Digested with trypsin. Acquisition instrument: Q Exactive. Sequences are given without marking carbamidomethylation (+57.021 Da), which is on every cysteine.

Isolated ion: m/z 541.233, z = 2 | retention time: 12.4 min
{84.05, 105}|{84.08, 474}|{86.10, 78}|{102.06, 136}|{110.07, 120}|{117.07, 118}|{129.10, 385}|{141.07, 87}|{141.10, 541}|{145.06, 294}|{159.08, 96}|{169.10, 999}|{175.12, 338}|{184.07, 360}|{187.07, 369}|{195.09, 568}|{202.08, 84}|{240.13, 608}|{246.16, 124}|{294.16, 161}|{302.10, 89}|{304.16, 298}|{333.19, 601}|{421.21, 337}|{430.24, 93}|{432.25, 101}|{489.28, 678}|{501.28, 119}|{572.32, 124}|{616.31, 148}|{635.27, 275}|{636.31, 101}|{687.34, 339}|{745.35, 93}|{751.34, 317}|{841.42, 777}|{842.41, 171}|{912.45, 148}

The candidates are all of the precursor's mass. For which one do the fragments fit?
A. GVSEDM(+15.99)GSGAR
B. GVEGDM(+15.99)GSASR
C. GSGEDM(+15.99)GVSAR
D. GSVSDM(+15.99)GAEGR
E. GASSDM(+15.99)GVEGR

C fits best. Matched b and y fragment ions: 2 for A, 2 for B, 9 for C, 2 for D and 1 for E.

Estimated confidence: 99%
Assigned peaks:
y5 489.28
y3 333.19
b3-H2O 184.07
y7-CH4SO 687.34
y1 175.12
y7 751.34
b2 145.06
imm. E 102.06
y2 246.16
y6-CH4SO 572.32
a2 117.07
imm. E-H2O 84.05
y4 432.25
y6 636.31
int(GED) 302.10
b3 202.08